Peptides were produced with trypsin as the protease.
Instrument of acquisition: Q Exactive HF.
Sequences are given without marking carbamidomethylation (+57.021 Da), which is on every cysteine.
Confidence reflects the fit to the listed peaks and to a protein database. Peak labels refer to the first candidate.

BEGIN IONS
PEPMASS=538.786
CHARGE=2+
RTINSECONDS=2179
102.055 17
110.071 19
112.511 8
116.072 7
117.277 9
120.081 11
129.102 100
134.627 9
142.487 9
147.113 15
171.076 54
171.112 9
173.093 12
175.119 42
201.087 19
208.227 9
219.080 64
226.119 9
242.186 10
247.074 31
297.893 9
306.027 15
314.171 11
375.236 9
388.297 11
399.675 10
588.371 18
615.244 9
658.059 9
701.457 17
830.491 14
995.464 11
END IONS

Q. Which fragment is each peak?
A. 147.113 y1+ +K, 388.297 y3+ +LK, 588.371 y5+ +AE, 701.457 y6+ +I, 830.491 y7+ +E, 247.074 b2+ +DM, 129.102 y1-H2O+, 219.080 a2+, 314.171 int EIA, 102.055 Imm-E

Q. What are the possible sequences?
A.
* DMEIAELKK	99%

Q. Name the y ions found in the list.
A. y1, y3, y5, y6 and y7.

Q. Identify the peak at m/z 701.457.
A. m/z 701.457 represents y6+, namely the last 6 residues (IAELKK), charge 1+.

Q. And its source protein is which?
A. Thyroid receptor-interacting protein 11 (TRIP11, Q15643), residues 772 to 780.